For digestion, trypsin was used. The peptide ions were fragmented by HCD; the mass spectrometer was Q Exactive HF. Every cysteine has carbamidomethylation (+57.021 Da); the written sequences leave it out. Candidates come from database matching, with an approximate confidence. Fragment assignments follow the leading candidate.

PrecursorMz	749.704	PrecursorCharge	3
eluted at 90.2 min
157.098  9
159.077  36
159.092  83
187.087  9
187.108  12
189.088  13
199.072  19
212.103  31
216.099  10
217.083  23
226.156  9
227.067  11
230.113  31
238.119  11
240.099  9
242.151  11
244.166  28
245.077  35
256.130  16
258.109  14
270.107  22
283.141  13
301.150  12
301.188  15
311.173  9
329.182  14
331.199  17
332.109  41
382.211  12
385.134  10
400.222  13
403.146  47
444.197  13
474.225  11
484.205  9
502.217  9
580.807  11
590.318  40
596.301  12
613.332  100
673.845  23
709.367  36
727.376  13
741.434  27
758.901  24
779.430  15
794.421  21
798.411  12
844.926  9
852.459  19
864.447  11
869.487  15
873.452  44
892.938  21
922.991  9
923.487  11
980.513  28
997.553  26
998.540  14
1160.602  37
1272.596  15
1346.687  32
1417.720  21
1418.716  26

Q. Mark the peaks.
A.
- 244.166: y2
- 331.199: y3
- 613.332: y6
- 741.434: y7
- 869.487: y8
- 997.553: y9
- 1160.602: y10
- 580.807: y10^2
- 1346.687: y11
- 673.845: y11^2
- 1417.720: y12
- 709.367: y12^2
- 758.901: y13^2
- 794.421: y14^2
- 873.452: y16^2
- 922.991: y17^2
- 980.513: y18^2
- 159.077: b2
- 403.146: b4
- 502.217: b5
- 226.156: y2-H2O
- 157.098: y3-H2O^2
- 596.301: y6-NH3
- 852.459: y8-NH3
- 864.447: y16-H2O^2
- 270.107: b3-H2O
- 385.134: b4-H2O
- 484.205: b5-H2O
- 189.088: int(SQ[+0.9840]-CO)
- 199.072: int(SQ[+0.9840]-H2O)
- 212.103: int(GTA-H2O)
- 216.099: int(QS)
- 217.083: int(SQ[+0.9840])
- 230.113: int(GTA)
- 242.151: int(AVA)
- 245.077: int(Q[+0.9840]N[+0.9840])
- 283.141: int(PGQ)
- 329.182: int(VGTA)
- 332.109: int(SQ[+0.9840]N[+0.9840])
- 159.092: imm W
- 923.487: y17^2 isotope
- 1418.716: y12 isotope

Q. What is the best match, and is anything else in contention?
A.
#1 ASQ[+0.9840]N[+0.9840]VGTAVAWYQQKPGQSPK (prob. 0.99)